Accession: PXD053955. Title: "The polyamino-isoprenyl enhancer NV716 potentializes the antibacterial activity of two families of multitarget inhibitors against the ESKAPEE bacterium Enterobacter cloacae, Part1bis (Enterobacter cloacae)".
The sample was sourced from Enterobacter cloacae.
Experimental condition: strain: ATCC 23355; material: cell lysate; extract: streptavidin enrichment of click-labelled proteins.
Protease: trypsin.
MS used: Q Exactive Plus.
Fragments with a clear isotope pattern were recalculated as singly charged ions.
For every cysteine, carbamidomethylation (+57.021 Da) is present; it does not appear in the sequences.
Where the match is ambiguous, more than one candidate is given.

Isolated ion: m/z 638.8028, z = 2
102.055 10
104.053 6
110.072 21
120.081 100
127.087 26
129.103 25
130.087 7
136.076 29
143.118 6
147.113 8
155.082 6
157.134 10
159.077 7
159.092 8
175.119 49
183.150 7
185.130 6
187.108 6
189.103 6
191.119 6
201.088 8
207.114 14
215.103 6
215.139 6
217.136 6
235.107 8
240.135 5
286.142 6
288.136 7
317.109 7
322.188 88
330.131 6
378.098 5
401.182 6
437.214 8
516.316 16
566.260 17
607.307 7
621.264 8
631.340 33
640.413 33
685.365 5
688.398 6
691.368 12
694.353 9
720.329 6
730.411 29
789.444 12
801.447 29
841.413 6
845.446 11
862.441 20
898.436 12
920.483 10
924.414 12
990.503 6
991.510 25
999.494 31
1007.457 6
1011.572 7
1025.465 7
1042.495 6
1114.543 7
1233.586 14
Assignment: no confident match